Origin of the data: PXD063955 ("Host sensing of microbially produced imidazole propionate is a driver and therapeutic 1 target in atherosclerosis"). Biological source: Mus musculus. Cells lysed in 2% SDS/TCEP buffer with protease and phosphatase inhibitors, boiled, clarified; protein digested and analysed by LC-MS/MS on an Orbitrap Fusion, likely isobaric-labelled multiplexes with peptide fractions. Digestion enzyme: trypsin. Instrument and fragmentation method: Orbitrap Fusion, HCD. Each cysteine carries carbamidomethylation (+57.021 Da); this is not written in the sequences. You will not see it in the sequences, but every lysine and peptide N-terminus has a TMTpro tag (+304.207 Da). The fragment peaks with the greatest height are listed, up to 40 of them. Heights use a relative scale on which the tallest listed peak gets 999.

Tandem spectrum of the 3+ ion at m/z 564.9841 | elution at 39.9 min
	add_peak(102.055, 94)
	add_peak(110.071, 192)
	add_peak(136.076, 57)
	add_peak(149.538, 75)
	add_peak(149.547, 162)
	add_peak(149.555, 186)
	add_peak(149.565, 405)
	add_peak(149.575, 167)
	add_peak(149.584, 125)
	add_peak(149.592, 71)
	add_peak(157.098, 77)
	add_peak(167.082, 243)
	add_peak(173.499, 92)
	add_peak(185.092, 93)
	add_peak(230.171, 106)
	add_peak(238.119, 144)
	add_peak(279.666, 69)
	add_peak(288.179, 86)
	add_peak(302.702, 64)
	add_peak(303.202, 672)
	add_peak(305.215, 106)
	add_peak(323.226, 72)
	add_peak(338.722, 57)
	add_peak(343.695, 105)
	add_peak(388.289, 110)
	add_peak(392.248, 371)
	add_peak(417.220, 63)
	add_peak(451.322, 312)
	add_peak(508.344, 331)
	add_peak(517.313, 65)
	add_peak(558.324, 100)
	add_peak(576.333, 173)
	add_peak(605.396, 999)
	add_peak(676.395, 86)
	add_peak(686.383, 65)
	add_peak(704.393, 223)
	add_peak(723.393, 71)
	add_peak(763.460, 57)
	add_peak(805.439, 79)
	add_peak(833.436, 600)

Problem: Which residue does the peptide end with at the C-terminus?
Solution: Lysine [K].

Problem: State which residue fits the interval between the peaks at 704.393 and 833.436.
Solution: Gap: 129.043 | Match: glutamate (E) | Residue mass: 129.043

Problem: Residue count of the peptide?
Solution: Length: 11 residues.

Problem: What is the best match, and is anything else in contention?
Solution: SPSQEPSAPGK - 99%

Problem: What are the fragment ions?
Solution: y3 = 605.396; y3^2 = 303.202; b5 = 833.436; b1 = 392.248; y2 = 508.344; y1 = 451.322; int PS-18 = 167.082; b4 = 704.393; b3 = 576.333; whole tag = 305.215; b3-18 = 558.324; imm. E = 102.055; int PS = 185.092; a4 = 676.395; a5 = 805.439; int PS-28 = 157.098; b4-18 = 686.383; y5 = 763.460; y4^2 = 338.722

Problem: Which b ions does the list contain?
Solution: b1, b3, b4 and b5.

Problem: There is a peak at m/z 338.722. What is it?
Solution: At m/z 338.722: y4^2, corresponding to the last 4 residues (APGK), charge 2+.

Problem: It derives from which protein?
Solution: Eukaryotic translation initiation factor 3 subunit B (Eif3b, Q8JZQ9), residues 88 to 98.

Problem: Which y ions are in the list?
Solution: y1, y2, y3, y4 and y5.